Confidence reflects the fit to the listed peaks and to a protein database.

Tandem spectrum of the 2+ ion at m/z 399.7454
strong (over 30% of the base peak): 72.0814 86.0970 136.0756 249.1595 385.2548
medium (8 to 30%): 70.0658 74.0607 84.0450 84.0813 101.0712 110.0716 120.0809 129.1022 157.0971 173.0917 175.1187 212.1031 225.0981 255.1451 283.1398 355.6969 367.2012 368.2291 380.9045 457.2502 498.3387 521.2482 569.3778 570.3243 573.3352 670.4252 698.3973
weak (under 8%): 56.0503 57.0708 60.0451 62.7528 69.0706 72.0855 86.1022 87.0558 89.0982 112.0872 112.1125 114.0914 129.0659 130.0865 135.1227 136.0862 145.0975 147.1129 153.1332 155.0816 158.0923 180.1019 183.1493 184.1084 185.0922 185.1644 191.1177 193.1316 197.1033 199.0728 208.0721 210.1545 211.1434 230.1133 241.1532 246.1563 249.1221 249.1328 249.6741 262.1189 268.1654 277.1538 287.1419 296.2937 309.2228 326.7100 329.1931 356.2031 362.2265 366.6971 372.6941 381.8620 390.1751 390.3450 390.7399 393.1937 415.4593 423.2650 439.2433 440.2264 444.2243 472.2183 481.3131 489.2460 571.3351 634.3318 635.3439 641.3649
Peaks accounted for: 175.1187: y1+, 385.2548: y3+, 498.3387: y4+, 249.6741: y4++, 569.3778: y5+, 670.4252: y6+, 129.0659: b2+, 230.1133: b3+, 158.0923: y1-NH3+, 368.2291: y3-NH3+, 481.3131: y4-NH3+, 326.7100: y6-H2O++, 362.2265: y7-H2O++, 212.1031: b3-H2O+, 283.1398: b4-H2O+, 101.0712: a2+, 390.7399: prec-H2O++, 70.0658: P immonium, 74.0607: T immonium, 86.0970: L/I immonium, 112.0872: R-NH3 immonium
Best hit: GATALPLR (0.98)
Modified residues: none
Molecular formula: C35H63N11O10
Calculated monoisotopic mass: 797.4759 Da
Precursor error: +0.4 ppm
Intensity explained: 33%
Cleavages seen: 5 of 7
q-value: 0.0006
Protein match: Tyrosine-protein kinase ABL2 (Abl2, Q4JIM5)
Location: 858-865

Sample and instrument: Organism: Mus musculus. Sample details: medium: heavy lysine (13C6-lysine) diet. Proteolytic enzyme: trypsin. For these measurements the instrument was Q Exactive and fragmentation was done by HCD.